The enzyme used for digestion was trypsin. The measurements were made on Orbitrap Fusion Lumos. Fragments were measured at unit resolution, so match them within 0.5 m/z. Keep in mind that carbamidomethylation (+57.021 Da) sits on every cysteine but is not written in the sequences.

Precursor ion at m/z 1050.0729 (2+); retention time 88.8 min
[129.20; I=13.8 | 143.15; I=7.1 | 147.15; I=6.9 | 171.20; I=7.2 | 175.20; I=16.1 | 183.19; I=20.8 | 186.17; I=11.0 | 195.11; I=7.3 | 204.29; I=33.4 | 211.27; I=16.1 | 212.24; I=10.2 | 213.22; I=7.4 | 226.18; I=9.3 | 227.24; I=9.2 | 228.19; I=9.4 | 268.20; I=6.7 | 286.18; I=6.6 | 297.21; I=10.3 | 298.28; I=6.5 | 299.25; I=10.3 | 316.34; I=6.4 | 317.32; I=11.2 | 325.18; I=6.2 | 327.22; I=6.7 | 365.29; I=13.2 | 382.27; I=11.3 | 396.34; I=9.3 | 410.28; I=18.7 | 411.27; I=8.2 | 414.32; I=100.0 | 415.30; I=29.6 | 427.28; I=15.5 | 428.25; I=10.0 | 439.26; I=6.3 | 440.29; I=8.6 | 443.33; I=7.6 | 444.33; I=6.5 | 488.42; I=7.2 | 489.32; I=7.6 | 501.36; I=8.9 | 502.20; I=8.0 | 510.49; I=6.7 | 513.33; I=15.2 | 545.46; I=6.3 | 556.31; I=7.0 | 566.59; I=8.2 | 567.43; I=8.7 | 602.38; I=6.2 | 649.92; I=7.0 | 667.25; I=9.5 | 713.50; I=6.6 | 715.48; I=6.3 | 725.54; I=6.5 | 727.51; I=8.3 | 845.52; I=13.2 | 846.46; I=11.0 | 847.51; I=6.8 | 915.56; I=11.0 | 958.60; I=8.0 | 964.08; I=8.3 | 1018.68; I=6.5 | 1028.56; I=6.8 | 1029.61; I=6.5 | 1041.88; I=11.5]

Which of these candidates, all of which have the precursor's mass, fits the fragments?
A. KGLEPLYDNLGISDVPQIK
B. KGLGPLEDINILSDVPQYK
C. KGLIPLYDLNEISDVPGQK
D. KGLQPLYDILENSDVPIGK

D fits best. b and y ions matched in the spectrum: 5 for A, 4 for B, 3 for C and 13 for D.

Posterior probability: 99%
Fragment matches: y1-18 at 129.20 | y1 at 147.15 | b2 at 186.17 | y2 at 204.29 | b3 at 299.25 | y3 at 317.32 | y4-18 at 396.34 | b4-17 at 410.28 | y4 at 414.32 | y4 M+1 at 415.30 | b4 at 427.28 | y5 at 513.33 | y7 at 715.48 | b8 at 915.56 | y9 at 958.60 | b9 at 1028.56